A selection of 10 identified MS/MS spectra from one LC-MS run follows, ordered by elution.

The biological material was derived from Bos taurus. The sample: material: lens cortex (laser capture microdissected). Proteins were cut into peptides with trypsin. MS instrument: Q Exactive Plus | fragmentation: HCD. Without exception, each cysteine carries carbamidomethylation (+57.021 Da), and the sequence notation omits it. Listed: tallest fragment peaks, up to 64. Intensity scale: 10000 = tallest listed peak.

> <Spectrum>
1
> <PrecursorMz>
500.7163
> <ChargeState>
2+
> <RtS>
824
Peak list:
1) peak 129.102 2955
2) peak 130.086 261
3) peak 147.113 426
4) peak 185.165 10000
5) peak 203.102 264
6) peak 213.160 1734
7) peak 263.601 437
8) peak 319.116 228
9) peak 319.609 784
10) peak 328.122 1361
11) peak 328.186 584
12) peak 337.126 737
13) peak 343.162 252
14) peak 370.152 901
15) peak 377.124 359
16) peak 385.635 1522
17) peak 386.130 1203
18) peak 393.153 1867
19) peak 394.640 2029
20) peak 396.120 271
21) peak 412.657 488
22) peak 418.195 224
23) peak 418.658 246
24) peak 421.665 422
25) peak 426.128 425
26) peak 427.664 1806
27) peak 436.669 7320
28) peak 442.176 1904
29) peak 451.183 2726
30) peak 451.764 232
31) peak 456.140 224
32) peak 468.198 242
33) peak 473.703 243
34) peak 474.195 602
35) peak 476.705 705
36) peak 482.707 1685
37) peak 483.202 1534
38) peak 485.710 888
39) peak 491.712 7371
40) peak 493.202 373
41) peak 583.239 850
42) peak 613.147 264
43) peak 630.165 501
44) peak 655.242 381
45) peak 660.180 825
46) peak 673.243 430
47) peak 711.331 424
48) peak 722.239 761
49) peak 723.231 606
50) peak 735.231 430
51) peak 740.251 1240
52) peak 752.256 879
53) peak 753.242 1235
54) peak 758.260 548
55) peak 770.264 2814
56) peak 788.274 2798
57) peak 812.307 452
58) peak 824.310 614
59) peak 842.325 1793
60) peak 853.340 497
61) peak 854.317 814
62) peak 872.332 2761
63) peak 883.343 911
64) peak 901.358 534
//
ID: VIDEANSSK plus a calcium ion in place of two protons (+37.947 Da), site not determined 90%
Protein: Phakinin (BFSP2, Q28177)
Annotation:
y_1-H2O+	129.10
y_1-NH3+	130.09
y_1+	147.11
a_2+	185.17
b_2+	213.16
y_6-H2O++	328.12
b_3+	328.19
y_6++	337.13
y_7-H2O++	385.64
y_7-NH3++	386.13
y_7++	394.64
y_4-NH3+	418.20
y_8-H2O++	442.18
y_8++	451.18
prec-H2O++	491.71
y_6-H2O+	655.24
y_6+	673.24
y_7-H2O+	770.26
y_7+	788.27
b_8+	854.32
y_8-H2O+	883.34
y_8+	901.36

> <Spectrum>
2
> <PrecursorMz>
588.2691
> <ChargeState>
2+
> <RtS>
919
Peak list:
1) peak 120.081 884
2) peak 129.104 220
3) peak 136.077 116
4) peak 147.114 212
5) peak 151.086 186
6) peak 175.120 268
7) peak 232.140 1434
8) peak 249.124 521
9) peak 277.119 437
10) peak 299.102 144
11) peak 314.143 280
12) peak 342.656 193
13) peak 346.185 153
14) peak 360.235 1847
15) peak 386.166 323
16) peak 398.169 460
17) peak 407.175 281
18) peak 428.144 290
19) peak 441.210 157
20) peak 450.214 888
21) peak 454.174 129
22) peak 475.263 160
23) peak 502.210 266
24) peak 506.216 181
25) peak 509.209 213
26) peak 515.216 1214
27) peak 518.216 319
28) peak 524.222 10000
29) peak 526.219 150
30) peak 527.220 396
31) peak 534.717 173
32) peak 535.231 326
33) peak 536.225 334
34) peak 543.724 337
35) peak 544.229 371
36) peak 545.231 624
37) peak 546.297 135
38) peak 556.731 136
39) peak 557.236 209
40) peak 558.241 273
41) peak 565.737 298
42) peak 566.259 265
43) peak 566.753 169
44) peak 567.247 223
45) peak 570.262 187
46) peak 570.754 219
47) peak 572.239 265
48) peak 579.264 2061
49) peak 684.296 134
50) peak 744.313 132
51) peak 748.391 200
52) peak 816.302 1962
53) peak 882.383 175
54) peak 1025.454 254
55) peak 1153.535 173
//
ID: FEETTADGRK with a sodium ion in place of a proton (+21.982 Da) (unlocalised) 90%
Protein: Fatty acid-binding protein 5 (FABP5, P55052)
Annotation:
imm(F)	120.08
y_1-H2O+	129.10
y_1+	147.11
b_2+	299.10
y_3+	360.24
b_3+	428.14
y_4+	475.26
b_9-H2O++	506.22
b_9++	515.22
y_5+	546.30
prec-H2O++	579.26
y_7+	748.39
b_7+	816.30

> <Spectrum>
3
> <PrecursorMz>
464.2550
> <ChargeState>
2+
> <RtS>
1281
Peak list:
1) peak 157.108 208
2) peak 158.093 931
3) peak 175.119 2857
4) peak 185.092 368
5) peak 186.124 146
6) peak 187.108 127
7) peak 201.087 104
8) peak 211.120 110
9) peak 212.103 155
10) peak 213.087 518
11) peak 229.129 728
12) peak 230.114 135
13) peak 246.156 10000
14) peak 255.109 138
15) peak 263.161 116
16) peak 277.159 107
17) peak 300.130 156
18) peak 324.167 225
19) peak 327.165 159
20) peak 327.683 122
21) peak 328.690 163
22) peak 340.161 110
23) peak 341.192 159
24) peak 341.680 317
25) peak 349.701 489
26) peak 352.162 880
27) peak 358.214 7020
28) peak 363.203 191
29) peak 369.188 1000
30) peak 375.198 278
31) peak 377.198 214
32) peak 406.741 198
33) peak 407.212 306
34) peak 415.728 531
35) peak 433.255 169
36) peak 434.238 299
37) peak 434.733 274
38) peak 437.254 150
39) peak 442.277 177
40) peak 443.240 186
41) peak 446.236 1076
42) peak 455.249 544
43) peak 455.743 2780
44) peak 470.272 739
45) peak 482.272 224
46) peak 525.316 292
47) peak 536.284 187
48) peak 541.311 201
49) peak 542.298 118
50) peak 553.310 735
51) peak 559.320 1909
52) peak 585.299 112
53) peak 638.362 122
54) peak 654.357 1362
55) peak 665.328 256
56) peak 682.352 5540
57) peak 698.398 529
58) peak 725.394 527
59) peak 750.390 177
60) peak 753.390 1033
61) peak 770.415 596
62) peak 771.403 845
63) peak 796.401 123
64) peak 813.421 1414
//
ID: PDRLAEAR 99%
Modifications: none
Chemical formula: C38H66N14O13
Explained intensity: 89%
Protein: Filensin (BFSP1, Q06002)
Specificity: one end was not made by the enzyme
Order taken from the database: none
Annotation:
y_1-H2O+	157.11
y_1-NH3+	158.09
y_1+	175.12
a_2+	185.09
int(AE)	201.09
b_2+	213.09
y_2-NH3+	229.13
y_2+	246.16
b_5++	277.16
a_3+	341.19
b_6++	341.68
y_6-NH3++	349.70
b_3-NH3+	352.16
y_6++	358.21
b_3+	369.19
y_3+	375.20
b_7++	377.20
y_7-NH3++	407.21
y_7++	415.73
y_4+	446.24
prec-H2O++	455.25
prec-NH3++	455.74
int(RLAE)	470.27
b_4+	482.27
a_5+	525.32
b_5-NH3+	536.28
y_5-H2O+	541.31
y_5-NH3+	542.30
b_5+	553.31
y_5+	559.32
a_6+	654.36
b_6-NH3+	665.33
b_6+	682.35
y_6-NH3+	698.40
a_7+	725.39
b_7+	753.39
y_7-NH3+	813.42

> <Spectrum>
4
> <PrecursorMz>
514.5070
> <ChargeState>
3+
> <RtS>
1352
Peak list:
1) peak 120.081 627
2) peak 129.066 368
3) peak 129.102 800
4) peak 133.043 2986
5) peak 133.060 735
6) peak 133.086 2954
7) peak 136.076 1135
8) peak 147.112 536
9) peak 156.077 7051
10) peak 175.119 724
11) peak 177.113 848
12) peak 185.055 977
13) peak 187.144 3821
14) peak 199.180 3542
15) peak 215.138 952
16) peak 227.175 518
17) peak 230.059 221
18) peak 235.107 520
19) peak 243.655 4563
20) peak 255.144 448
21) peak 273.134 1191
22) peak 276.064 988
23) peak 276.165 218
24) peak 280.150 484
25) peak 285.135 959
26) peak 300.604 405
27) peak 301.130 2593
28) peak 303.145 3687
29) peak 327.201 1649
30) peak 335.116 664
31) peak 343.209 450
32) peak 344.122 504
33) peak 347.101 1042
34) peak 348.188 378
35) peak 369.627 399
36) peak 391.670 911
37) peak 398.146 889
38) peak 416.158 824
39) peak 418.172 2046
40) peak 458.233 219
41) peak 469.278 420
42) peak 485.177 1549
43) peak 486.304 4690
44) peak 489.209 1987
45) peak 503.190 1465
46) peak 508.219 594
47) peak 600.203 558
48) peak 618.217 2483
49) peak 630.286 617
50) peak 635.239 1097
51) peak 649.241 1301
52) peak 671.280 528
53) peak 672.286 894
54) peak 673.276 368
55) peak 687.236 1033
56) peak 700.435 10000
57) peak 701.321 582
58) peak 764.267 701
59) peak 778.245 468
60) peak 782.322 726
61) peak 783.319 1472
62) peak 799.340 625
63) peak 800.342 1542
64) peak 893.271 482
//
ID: HYDSDCDCADFH 99%
Modifications: only the fixed ones
Chemical formula: C62H80N18O25S2
Explained intensity: 40%
Protein: Gamma-crystallin S (CRYGS, P06504)
Specificity: one end was not made by the enzyme
Order taken from the database: H1-Y2
Annotation:
imm(F)	120.08
imm(C(cam))	133.04
imm(Y)	136.08
y_1+	156.08
a_2+	273.13
y_2-H2O+	285.14
b_5-H2O++	300.60
b_2+	301.13
y_2+	303.15
int(DCA)	347.10
b_3-H2O+	398.15
b_3+	416.16
y_3+	418.17
b_4-H2O+	485.18
y_4+	489.21
b_4+	503.19
b_5-H2O+	600.20
b_5+	618.22
y_5+	649.24
y_6+	764.27
b_6+	778.25
b_7+	893.27

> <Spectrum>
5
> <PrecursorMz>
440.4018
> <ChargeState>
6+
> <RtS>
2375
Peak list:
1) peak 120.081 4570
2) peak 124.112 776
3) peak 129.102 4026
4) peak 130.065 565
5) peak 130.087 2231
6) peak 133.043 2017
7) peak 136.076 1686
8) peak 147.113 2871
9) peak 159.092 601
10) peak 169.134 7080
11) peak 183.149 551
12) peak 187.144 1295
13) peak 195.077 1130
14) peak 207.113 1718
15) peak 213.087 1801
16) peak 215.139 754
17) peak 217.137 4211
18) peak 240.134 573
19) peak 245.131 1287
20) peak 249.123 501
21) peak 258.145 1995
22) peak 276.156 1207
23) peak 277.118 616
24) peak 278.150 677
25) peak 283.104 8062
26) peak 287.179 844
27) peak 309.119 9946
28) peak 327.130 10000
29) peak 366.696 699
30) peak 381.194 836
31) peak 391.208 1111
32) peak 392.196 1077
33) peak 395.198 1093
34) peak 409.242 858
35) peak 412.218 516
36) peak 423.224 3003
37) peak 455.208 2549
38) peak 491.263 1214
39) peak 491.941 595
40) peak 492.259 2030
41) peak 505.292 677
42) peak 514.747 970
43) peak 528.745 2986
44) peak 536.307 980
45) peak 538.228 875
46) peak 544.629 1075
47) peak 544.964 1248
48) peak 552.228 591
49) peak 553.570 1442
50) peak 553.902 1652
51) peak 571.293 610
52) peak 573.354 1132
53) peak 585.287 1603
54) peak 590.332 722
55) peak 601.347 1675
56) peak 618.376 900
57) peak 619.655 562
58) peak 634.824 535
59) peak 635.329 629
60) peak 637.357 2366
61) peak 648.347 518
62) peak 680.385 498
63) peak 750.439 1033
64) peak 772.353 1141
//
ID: LMSFRPICSANHKESKITIFEK selected as M+1 98%
Modifications: only the fixed ones
Chemical formula: C117H190N32O33S2
Explained intensity: 33%
Protein: Beta-crystallin A3 (CRYBA1, P11843)
Order taken from the database: L1-M2, S3-R5, I7-C8, S9-A10, H12-K16
Annotation:
imm(F)	120.08
y_1-H2O+	129.10
y_1-NH3+	130.09
imm(C(cam))	133.04
y_1+	147.11
a_2+	217.14
b_2+	245.13
y_2-H2O+	258.15
y_2+	276.16
b_6++	366.70
int(SFR)	391.21
y_3+	423.22
y_12+++	491.94
y_4+	536.31
y_14+++	544.63
y_14+++ isotope	544.96
b_5+	635.33
y_5+	637.36
y_11++	680.39
y_6+	750.44

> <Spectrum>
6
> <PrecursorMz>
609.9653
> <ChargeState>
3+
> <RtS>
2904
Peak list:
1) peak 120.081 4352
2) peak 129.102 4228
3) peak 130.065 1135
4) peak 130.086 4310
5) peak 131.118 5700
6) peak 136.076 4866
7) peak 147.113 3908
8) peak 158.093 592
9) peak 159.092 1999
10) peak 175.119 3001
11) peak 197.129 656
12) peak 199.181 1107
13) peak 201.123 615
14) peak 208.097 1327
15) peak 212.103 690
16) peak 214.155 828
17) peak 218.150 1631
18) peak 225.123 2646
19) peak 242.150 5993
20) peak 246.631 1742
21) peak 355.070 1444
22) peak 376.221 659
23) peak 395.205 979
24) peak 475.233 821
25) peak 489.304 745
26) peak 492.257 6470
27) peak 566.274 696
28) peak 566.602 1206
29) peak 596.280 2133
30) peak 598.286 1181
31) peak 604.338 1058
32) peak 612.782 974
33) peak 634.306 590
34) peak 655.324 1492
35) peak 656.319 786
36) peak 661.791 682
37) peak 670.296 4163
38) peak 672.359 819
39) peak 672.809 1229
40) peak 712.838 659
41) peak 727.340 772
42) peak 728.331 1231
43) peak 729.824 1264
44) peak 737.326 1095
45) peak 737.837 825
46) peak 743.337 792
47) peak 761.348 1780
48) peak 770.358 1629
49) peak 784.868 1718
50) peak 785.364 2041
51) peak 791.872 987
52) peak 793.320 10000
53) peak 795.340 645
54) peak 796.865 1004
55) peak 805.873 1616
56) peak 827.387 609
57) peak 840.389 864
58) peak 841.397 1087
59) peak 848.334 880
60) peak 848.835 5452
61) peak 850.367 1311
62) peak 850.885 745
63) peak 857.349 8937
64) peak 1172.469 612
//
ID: LQIEAQFLQDDISAAK + a calcium ion in place of two protons (+37.947 Da) (site open) 90%
Protein: Filensin (BFSP1, Q06002)
Annotation:
imm(F)	120.08
y_1-H2O+	129.10
y_1-NH3+	130.09
y_1+	147.11
y_2-NH3+	201.12
a_2+	214.16
y_2+	218.15
b_2-NH3+	225.12
b_2+	242.15
y_4+	376.22
y_5+	489.30
y_12++	672.81
y_13-H2O++	728.33
y_13++	737.33
y_14-H2O++	784.87
y_14-NH3++	785.36

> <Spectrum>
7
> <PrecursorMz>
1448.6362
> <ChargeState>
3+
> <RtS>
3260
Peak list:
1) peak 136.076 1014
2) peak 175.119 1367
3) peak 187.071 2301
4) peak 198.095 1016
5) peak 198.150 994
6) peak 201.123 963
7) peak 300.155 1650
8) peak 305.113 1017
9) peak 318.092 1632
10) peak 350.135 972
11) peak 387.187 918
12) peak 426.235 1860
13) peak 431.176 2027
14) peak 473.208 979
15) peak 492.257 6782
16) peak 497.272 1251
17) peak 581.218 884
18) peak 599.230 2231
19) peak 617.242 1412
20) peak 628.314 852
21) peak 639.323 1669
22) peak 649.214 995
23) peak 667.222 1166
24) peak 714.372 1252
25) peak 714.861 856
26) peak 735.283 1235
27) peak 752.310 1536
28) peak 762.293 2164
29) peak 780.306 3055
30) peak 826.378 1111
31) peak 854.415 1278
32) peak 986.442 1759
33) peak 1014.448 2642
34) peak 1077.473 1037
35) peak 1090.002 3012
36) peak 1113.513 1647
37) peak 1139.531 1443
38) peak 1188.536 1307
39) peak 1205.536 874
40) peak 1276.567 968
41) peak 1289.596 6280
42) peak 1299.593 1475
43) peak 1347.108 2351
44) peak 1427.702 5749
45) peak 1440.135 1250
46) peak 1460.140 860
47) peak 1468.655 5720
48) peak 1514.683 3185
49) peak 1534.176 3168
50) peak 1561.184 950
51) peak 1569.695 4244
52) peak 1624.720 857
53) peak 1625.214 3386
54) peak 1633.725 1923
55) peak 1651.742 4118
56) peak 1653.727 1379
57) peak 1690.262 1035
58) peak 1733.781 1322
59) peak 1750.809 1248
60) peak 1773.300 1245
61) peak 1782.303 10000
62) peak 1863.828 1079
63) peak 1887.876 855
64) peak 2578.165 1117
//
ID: GELSDDYPSLQAMGWDGNEVGSFHVHSGAWVCSQFPGYR selected as M+1 99%
Modifications: only the fixed ones
Chemical formula: C192H268N52O61S2
Explained intensity: 83%
Protein: Beta-crystallin A4 (CRYBA4, P11842)
Order taken from the database: G1-E2, G17-E19, G21-F23, S27-A29, S33-Q34, P36-Y38
Annotation:
imm(Y)	136.08
y_1+	175.12
b_2+	187.07
int(LS)	201.12
b_3+	300.16
int(SDD)	318.09
b_4+	387.19
int(PSLQ)	426.24
int(LSDD)	431.18
y_4+	492.26
int(PSLQA)	497.27
b_6-H2O+	599.23
b_6+	617.24
int(PSLQAM)	628.31
y_5+	639.32
a_7+	752.31
b_7-H2O+	762.29
b_7+	780.31
y_14++	826.38
y_7+	854.42
y_8+	1014.45
b_10+	1077.47
y_19++	1090.00
y_9+	1113.51
y_20++	1139.53
b_11+	1205.54
b_12+	1276.57
y_23++	1289.60
y_10+	1299.59
y_24++	1347.11
y_25++	1440.14
y_26-NH3++	1460.14
y_26++	1468.66
y_13+	1514.68
y_27++	1534.18
y_28-NH3++	1561.18
y_28++	1569.70
y_29-H2O++	1624.72
y_29-NH3++	1625.21
y_29++	1633.73
y_14+	1651.74
y_30++	1690.26
y_31++	1733.78
y_15+	1750.81
y_32-H2O++	1773.30
y_32++	1782.30
y_33++	1863.83
y_16+	1887.88
y_23+	2578.17

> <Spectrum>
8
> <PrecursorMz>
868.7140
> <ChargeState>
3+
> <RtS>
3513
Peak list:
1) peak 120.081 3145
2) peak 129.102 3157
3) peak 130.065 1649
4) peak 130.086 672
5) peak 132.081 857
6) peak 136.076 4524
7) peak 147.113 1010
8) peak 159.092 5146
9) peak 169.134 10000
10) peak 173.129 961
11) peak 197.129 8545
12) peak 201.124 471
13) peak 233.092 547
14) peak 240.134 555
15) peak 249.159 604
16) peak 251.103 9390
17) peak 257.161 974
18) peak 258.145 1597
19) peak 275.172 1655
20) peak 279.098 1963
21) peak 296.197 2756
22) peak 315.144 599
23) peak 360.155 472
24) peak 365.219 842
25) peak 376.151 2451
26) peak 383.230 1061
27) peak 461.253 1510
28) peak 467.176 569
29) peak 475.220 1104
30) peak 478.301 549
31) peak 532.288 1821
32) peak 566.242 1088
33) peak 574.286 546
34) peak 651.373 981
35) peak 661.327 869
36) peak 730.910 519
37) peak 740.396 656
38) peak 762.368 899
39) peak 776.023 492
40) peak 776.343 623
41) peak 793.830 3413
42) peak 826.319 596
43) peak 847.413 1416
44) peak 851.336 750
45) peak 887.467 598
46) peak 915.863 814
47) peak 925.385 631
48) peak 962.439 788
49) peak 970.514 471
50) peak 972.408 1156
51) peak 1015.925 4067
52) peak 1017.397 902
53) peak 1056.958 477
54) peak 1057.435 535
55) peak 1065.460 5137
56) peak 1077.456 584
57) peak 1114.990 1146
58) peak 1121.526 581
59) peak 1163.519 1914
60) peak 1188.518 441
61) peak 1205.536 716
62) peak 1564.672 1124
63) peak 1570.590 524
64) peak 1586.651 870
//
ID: DYPVVSIEDPFDQDDWEAWQK plus a sodium ion in place of a proton (+21.982 Da), site not determined 90%
Protein: Alpha-enolase (ENO1, Q9XSJ4)
Annotation:
imm(F)	120.08
y_1-H2O+	129.10
y_1-NH3+	130.09
imm(Y)	136.08
y_1+	147.11
imm(W)	159.09
int(PV-CO)	169.13
int(SI-CO)	173.13
int(PV)	197.13
int(SI)	201.12
a_2+	251.10
y_2-H2O+	257.16
y_2-NH3+	258.15
y_2+	275.17
b_2+	279.10
int(PVV)	296.20
int(WQ)	315.14
int(DPF)	360.16
b_3+	376.15
int(PVVS)	383.23
y_3+	461.25
b_4+	475.22
y_4+	532.29
b_5+	574.29
b_6+	661.33
y_12++	793.83
y_6+	847.41
y_13++	851.34
y_14++	915.86
y_7+	962.44
y_15++	972.41
y_16++	1015.93
y_17++	1065.46
y_8+	1077.46
y_18++	1114.99
y_19++	1163.52
y_9+	1205.54
y_12+	1586.65

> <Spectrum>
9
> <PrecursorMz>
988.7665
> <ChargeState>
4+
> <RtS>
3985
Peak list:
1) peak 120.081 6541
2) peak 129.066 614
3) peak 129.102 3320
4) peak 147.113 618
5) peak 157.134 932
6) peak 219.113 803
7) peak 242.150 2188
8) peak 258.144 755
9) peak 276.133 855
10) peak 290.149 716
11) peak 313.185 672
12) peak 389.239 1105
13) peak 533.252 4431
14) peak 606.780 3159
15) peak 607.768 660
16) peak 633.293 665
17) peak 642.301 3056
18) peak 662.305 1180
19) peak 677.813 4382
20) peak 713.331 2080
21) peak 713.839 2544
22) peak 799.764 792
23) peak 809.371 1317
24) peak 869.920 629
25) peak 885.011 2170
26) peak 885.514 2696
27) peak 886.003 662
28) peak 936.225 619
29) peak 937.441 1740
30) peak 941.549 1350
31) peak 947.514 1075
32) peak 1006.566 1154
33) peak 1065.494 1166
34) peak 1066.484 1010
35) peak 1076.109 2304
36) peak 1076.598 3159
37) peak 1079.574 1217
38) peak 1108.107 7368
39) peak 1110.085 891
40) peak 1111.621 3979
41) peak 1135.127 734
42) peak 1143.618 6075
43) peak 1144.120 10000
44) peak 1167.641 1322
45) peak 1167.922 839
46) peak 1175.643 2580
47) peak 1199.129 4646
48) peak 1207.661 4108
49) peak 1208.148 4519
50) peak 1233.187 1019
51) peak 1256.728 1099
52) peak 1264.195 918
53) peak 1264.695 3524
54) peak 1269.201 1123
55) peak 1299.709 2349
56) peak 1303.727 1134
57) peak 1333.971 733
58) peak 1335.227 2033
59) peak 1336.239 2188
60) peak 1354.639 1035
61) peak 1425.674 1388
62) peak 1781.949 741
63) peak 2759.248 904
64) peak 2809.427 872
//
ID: SSTKEEFQQFAAALQAGM(+15.99)EIGWLRPVIGPQYLLEK 99%
Modifications: oxidation on M18
Chemical formula: C180H279N45O53S
Explained intensity: 76%
Protein: Zeta-crystallin (CRYZ, O97764)
Specificity: one end was not made by the enzyme
Order taken from the database: S1-E5, M18-E19, G21-R24, P25-I27, G28-L32, L33-E34
Annotation:
imm(F)	120.08
int(AG)	129.07
y_1-H2O+	129.10
y_1+	147.11
int(FA)	219.11
int(LQ)	242.15
y_2-H2O+	258.14
int(FQ)	276.13
int(FAA)	290.15
int(ALQ)	313.19
y_3+	389.24
b_5+	533.25
b_10++	606.78
b_11-H2O++	633.29
b_11++	642.30
b_6+	662.31
b_12++	677.81
b_13++	713.33
b_13++ isotope	713.84
b_7+	809.37
y_15++	885.01
y_15++ isotope	885.51
b_8+	937.44
y_16++	941.55
y_8+	947.51
b_9+	1065.49
y_19-CH4SO++	1076.11
y_18++	1079.57
y_19++	1108.11
y_20-CH4SO++	1111.62
y_20-NH3++	1135.13
y_20++	1143.62
y_20++ isotope	1144.12
y_21-NH3++	1199.13
y_21++	1207.66
y_11+	1256.73
y_22++	1264.20
y_23++	1299.71
y_24++	1335.23
b_12+	1354.64
b_13+	1425.67

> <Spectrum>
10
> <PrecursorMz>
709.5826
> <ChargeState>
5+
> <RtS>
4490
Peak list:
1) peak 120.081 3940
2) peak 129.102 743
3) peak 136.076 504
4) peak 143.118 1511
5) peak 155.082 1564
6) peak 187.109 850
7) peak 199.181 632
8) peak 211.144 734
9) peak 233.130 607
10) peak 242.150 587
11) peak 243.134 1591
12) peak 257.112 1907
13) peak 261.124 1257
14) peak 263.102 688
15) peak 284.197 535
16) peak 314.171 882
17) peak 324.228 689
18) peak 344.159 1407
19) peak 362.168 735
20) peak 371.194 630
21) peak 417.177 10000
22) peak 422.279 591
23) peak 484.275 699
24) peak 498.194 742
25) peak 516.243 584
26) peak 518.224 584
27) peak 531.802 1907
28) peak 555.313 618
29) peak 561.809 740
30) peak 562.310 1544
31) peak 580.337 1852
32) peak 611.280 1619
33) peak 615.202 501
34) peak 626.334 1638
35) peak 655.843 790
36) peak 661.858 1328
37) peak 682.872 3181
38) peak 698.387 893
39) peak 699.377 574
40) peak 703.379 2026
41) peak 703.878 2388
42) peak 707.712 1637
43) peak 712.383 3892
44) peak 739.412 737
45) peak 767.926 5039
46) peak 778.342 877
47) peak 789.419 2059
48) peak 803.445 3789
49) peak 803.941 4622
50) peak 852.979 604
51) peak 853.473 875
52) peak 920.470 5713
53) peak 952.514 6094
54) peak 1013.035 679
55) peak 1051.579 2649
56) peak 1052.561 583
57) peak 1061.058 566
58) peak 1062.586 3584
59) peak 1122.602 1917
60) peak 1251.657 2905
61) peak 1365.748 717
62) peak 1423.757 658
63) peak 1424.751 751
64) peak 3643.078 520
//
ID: SGTHN(+0.98)IKPLLPYTPGFDVAGIIEAVGESVSAFKK 90%
Modifications: deamidation on N5
Chemical formula: C163H255N39O49
Explained intensity: 87%
Protein: Zeta-crystallin (CRYZ, O97764)
Order taken from the database: S1-N5, K7-L10, P11-Y12, P14-G15, F16-D17, G26-V29, S30-A31, F32-K34
Annotation:
imm(F)	120.08
y_1-H2O+	129.10
imm(Y)	136.08
int(PG)	155.08
int(SV)	187.11
int(PL)	211.14
int(PY-CO)	233.13
int(AGI)	242.15
int(IE)	243.13
int(PY)	261.12
int(FD)	263.10
int(GII)	284.20
int(IEA)	314.17
int(PLL)	324.23
int(PYT-H2O)	344.16
int(PYT)	362.17
int(PGFD)	417.18
y_3+	422.28
b_5+	498.19
int(PYTPG)	516.24
b_10++	531.80
y_11++	561.81
y_5+	580.34
b_6+	611.28
y_12++	626.33
b_12++	661.86
y_13++	682.87
b_13-H2O++	703.38
b_13-NH3++	703.88
y_21+++	707.71
b_13++	712.38
y_14++	739.41
y_15++	767.93
b_15++	789.42
y_16++	803.45
y_16++ isotope	803.94
y_17++	852.98
y_17++ isotope	853.47
b_17++	920.47
y_9+	952.51
y_10+	1051.58
y_21-NH3++	1052.56
y_21++	1061.06
b_10+	1062.59
y_11+	1122.60
y_12+	1251.66
b_13+	1423.76
b_13+ isotope	1424.75